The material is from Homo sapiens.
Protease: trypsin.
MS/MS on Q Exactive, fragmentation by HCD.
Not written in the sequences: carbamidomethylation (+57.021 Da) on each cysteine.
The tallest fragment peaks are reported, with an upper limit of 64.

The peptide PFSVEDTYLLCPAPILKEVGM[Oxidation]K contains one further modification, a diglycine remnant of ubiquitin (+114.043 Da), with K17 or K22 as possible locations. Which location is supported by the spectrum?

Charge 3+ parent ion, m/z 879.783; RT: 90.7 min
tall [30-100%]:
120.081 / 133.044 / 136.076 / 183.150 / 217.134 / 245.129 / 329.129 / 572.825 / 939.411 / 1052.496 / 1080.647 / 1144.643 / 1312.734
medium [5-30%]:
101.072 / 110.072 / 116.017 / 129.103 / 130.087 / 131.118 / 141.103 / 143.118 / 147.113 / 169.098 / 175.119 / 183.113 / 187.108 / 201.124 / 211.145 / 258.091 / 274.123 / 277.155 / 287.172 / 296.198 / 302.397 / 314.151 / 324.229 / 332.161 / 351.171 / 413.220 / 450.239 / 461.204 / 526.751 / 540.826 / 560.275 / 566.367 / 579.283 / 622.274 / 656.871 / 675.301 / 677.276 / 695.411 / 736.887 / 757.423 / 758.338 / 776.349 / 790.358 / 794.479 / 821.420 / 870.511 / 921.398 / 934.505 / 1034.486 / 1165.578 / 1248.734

The modification resides on K17; written in full, PFSVEDTYLLCPAPILK[GG]EVGM[Oxidation]K. Fits K17, not K22: y1 at 147.113, y3 at 351.171 and y5 at 579.283.

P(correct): 0.99
Identified fragments:
m/z 120.081: Imm-F
m/z 129.103: y1-H2O
m/z 130.087: y1-NH3
m/z 133.044: Imm-C(cam)
m/z 136.076: Imm-Y
m/z 141.103: PA-CO internal
m/z 147.113: y1
m/z 169.098: PA internal
m/z 183.150: PI-CO internal
m/z 187.108: SV internal
m/z 211.145: PI internal
m/z 217.134: a2
m/z 245.129: b2
m/z 258.091: CP internal
m/z 274.123: LC internal
m/z 277.155: YL internal
m/z 287.172: y3-CH4SO
m/z 314.151: b3-H2O
m/z 324.229: PIL internal
m/z 329.129: CPA internal
m/z 332.161: b3
m/z 351.171: y3
m/z 413.220: b4-H2O
m/z 450.239: y4
m/z 540.826: y9-CH4SO++
m/z 560.275: b5
m/z 566.367: PILK[GG] internal
m/z 572.825: y9++
m/z 579.283: y5
m/z 656.871: y11++
m/z 675.301: b6
m/z 695.411: PILK[GG]E internal
m/z 736.887: y12++
m/z 757.423: y6-CH4SO
m/z 758.338: b7-H2O
m/z 776.349: b7
m/z 794.479: PILK[GG]EV internal
m/z 821.420: y6
m/z 870.511: y7-CH4SO
m/z 921.398: b8-H2O
m/z 934.505: y7
m/z 939.411: b8
m/z 1034.486: b9-H2O
m/z 1052.496: b9
m/z 1080.647: y9-CH4SO
m/z 1144.643: y9
m/z 1165.578: b10
m/z 1248.734: y11-CH4SO
m/z 1312.734: y11